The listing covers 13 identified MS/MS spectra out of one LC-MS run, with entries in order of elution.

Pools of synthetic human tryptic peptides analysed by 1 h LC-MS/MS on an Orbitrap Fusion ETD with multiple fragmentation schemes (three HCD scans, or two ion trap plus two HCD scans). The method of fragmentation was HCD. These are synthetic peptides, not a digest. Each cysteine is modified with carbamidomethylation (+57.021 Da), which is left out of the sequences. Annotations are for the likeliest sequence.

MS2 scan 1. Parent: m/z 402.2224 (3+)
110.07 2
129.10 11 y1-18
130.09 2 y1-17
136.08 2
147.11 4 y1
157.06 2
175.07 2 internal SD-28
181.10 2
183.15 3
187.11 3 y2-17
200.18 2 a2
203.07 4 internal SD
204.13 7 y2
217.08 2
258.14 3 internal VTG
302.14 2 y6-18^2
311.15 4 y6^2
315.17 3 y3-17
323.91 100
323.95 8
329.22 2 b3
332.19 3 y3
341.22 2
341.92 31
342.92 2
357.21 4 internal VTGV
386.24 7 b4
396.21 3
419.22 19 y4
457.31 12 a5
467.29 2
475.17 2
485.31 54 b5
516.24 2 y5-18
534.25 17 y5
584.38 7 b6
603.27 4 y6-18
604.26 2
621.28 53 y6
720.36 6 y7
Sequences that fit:
  KVTGVVSDSQGK (high)

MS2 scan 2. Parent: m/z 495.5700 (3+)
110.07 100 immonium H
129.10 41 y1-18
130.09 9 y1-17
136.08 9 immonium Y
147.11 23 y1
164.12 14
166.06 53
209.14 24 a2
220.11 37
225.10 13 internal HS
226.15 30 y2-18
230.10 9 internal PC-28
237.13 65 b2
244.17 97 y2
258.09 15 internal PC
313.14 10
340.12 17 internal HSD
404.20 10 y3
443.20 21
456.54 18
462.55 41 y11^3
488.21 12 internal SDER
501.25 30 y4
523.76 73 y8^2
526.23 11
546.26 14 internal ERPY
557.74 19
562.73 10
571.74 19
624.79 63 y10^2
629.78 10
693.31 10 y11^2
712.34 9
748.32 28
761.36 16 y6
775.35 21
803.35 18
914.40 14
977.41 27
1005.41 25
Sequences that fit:
  VHSDERPYPCPK (high)

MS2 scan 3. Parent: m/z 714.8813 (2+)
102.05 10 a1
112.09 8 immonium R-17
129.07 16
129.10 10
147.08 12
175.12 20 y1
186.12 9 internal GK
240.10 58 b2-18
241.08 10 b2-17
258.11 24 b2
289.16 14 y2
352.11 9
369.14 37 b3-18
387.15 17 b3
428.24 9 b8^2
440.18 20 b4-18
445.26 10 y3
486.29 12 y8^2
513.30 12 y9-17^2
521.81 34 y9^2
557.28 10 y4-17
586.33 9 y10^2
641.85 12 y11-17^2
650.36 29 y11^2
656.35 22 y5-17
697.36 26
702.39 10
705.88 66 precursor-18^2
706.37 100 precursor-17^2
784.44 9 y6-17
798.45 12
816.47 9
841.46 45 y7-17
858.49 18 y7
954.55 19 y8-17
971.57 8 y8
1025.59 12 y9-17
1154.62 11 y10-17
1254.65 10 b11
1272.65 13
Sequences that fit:
  EQEALGKVERNR (high)

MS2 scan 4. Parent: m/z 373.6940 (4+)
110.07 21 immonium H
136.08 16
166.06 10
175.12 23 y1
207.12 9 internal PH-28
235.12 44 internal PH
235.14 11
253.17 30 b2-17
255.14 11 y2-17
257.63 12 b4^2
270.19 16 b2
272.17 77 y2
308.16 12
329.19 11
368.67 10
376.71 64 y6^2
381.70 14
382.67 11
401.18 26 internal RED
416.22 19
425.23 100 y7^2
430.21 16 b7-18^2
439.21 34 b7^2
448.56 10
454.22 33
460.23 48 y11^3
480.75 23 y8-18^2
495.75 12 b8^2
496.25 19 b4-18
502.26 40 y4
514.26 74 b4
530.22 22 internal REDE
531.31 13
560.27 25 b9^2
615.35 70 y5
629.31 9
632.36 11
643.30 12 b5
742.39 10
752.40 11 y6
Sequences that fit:
  LREDEPHLETPR (high)

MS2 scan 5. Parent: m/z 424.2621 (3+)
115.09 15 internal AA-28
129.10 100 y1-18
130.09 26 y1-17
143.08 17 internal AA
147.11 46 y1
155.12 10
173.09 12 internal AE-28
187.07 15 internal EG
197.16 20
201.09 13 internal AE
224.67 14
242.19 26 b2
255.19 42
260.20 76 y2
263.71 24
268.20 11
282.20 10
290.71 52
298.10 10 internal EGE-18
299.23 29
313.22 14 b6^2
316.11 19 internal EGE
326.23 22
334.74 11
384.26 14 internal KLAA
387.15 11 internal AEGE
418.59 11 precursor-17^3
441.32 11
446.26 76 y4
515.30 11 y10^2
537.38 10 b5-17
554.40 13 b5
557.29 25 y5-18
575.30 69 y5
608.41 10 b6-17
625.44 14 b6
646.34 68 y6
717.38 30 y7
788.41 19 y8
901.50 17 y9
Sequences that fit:
  KIKLAAAEGELK (high)

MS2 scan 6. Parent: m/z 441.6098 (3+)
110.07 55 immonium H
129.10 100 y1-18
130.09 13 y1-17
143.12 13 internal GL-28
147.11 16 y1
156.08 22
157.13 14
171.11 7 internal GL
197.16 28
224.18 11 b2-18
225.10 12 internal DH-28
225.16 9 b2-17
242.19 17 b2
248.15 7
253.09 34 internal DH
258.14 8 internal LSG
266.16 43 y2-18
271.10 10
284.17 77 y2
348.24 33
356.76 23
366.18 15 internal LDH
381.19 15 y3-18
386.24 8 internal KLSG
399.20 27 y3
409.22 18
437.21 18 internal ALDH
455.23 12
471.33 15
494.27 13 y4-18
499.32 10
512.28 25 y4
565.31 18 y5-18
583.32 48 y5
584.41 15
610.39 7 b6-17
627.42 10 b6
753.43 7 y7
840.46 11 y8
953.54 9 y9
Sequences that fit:
  KIKLSGLALDHK (high)

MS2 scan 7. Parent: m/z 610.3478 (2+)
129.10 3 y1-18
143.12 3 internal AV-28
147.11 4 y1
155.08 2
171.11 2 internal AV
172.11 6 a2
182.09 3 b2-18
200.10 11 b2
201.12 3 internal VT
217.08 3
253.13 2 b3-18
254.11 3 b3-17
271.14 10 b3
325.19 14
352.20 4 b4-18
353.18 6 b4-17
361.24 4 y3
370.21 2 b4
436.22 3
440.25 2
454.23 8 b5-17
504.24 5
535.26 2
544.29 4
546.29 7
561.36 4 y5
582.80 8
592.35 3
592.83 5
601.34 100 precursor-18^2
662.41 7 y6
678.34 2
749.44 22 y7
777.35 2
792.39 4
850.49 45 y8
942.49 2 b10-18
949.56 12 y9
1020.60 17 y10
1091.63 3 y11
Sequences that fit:
  QAAVTSTSLTIK (high)

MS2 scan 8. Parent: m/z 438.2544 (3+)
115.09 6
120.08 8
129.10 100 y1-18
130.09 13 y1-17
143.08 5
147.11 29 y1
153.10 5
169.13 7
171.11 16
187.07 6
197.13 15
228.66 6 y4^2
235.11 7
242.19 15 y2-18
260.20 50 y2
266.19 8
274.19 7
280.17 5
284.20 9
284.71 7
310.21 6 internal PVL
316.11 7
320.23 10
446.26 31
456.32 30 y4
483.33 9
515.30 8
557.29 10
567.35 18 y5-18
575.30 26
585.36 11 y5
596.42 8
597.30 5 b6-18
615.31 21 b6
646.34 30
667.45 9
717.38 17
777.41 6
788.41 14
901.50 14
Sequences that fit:
  NKLDSGIEPVLK (fairly high)

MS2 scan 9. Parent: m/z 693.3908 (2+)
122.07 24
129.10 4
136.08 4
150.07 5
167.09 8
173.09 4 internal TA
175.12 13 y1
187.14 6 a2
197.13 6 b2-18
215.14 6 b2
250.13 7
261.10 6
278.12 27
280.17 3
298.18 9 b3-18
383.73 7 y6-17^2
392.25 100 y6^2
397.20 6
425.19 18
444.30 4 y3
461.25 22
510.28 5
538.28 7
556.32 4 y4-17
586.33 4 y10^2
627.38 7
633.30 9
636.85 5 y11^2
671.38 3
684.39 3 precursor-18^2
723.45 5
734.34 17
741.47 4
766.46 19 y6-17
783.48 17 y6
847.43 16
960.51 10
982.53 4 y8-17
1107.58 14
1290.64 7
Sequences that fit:
  LTTATDPIERLR (fairly high)

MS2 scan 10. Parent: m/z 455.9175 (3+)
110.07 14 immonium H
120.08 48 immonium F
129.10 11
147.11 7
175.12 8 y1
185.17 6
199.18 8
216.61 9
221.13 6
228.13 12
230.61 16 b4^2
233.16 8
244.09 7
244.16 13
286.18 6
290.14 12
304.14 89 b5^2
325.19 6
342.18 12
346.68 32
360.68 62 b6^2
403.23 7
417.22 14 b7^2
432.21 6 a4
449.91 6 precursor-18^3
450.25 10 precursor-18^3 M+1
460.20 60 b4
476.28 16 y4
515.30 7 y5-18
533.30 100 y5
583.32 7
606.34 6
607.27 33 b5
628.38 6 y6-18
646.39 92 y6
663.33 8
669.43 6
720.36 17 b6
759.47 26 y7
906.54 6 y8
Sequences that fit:
  HQGHFLLGTLSR (high)

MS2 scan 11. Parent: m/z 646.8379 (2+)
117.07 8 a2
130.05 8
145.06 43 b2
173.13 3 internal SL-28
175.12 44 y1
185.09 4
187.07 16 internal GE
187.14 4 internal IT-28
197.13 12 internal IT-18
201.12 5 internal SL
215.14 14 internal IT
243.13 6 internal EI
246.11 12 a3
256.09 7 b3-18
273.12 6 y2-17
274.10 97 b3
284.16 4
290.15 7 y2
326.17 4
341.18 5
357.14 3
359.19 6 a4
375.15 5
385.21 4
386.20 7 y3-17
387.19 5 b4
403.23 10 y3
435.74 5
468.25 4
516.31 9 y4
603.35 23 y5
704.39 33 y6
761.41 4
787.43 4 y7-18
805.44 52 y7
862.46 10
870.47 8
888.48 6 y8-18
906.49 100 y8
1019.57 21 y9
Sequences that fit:
  SGEITTTSLLDR (high)

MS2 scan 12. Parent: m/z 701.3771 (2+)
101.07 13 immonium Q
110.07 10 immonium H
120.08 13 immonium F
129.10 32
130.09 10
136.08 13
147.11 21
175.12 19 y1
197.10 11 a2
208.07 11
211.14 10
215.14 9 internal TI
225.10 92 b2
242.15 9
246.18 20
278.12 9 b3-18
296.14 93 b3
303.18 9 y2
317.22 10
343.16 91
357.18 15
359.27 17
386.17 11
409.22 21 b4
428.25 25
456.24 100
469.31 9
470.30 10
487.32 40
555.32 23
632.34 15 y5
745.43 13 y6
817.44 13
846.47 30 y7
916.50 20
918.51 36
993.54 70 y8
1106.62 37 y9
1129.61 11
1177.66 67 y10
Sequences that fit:
  SHAIFTISIEQR (high)

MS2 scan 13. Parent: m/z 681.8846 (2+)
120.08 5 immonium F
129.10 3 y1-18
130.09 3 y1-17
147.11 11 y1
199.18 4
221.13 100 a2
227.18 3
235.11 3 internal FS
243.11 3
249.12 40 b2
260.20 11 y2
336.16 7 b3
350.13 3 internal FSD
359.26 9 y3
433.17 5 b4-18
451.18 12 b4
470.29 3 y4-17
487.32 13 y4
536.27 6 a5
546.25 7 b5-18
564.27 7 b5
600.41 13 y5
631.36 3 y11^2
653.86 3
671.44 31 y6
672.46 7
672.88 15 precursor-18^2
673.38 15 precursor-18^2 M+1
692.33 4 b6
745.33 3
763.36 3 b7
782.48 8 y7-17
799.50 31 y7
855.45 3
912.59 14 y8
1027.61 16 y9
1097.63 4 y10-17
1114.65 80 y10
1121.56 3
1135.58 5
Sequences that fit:
  TFSDLQALQVLK (high)